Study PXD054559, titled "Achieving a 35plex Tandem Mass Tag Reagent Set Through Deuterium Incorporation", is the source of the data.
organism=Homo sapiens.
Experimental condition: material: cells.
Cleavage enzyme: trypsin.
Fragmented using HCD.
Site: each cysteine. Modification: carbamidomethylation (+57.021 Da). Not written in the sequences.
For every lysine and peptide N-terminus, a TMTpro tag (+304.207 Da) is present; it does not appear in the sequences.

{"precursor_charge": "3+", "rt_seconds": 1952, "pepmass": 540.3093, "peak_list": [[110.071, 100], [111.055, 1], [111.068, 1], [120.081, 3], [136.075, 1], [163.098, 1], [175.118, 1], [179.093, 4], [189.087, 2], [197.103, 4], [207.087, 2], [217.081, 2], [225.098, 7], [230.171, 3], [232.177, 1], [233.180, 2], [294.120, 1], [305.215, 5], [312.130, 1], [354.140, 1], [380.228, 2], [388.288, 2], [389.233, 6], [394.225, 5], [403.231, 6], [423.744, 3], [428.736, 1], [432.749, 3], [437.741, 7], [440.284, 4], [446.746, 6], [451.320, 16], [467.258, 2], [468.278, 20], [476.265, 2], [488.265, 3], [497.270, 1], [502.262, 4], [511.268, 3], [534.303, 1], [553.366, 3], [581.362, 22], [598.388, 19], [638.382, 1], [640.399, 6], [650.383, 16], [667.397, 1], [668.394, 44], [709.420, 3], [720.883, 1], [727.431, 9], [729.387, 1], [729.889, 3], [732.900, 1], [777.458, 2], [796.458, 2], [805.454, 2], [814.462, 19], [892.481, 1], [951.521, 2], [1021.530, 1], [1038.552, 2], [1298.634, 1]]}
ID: YLSHSEFK
Match confidence: high
Modified residues: only the fixed ones
Error: +3.0 ppm
Matched intensity: 89%
Backbone bonds with an ion: 7 of 7
From protein: Stalled ribosome sensor GCN1 (GCN1, Q92616)
Taxon: Homo sapiens
Observed mass: 1617.906 Da
Stretches of unproven order: none
Explained peaks:
mz,ion
451.320,y1+
598.388,y2+
727.431,y3+
814.462,y4+
951.521,y5+
476.265,y5++
1038.552,y6+
468.278,b1+
581.362,b2+
668.394,b3+
805.454,b4+
403.231,b4++
892.481,b5+
446.746,b5++
1021.530,b6+
511.268,b6++
709.420,y3-H2O+
796.458,y4-H2O+
467.258,y5-H2O++
650.383,b3-H2O+
394.225,b4-H2O++
437.741,b5-H2O++
502.262,b6-H2O++
440.284,a1+
553.366,a2+
640.399,a3+
777.458,a4+
534.303,precursor-H2O+++
189.087,int(SE-CO)
197.103,int(SH-CO)
207.087,int(SH-H2O)
217.081,int(SE)
225.098,int(SH)
294.120,int(SHS-H2O)
312.130,int(SHS)
354.140,int(HSE)
110.071,Imm-H
120.081,Imm-F
136.075,Imm-Y
305.215,whole tag